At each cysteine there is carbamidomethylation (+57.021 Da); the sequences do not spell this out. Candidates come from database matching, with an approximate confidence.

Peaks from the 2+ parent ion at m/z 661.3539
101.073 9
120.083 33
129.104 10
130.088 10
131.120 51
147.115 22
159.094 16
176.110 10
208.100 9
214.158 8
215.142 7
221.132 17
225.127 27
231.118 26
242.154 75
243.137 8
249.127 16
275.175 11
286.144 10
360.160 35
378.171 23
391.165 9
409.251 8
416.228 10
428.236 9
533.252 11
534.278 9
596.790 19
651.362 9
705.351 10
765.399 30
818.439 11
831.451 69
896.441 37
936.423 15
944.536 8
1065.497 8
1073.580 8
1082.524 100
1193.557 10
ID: FTELPTVCVQK [high]
Mods: only the fixed ones
Precursor error: +14.0 ppm
Intensity explained: 38%
Bonds covered: 6 of 10
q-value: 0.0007
Order taken from the database: F1-T2, P5-V7, C8-V9
Peaks accounted for: {"147.115": "y1", "275.175": "y2", "534.278": "y4", "831.451": "y7", "416.228": "y7^2", "944.536": "y8", "1073.580": "y9", "249.127": "b2", "378.171": "b3", "129.104": "y1-H2O", "130.088": "y1-NH3", "231.118": "b2-H2O", "360.160": "b3-H2O", "221.132": "a2", "101.073": "Imm-Q", "120.083": "Imm-F"}
Probable second peptide in the scan: LQWMNNQYVK, charge 2, m/z 662.34; its peaks: b2 242.154, y3 409.251, b3 428.236, y6 765.399, y7 896.441, y8 1082.524

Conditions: Experimental condition: material: bacterial cells; medium: meat simulation medium; time: exponential growth phase. The proteins had been digested by trypsin. MS/MS on Q Exactive HF-X, fragmentation by HCD.